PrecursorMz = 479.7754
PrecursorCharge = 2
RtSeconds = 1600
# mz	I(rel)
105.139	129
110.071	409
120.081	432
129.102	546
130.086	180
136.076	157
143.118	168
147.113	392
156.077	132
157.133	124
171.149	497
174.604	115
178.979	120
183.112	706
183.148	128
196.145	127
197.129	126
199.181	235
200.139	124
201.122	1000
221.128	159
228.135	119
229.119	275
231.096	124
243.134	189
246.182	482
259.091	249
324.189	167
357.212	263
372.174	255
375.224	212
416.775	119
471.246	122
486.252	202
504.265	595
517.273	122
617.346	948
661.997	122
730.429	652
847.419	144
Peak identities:
147.113 → y1+
246.182 → y2+
375.224 → y3+
504.265 → y4+
617.346 → y5+
730.429 → y6+
229.119 → b2+
129.102 → y1-H2O+
130.086 → y1-NH3+
357.212 → y3-H2O+
486.252 → y4-H2O+
324.189 → b3-H2O+
201.122 → a2+
231.096 → int(EE-CO)
243.134 → int(IE)
259.091 → int(EE)
372.174 → int(IEE)
471.246 → int(IEEV)
Best hit: EVIIEEVK
Certainty: near certain
Other possibilities: -
Elemental formula: C43H75N9O15
Precursor mass error: -2.1 ppm
Intensity explained: 60%
Bonds covered: 6 of 7
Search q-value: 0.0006

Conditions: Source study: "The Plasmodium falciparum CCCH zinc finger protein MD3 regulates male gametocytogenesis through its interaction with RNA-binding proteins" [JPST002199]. Sample details: organism: Plasmodium falciparum. Enzyme used for proteolysis: trypsin. Ion dissociation was performed by HCD.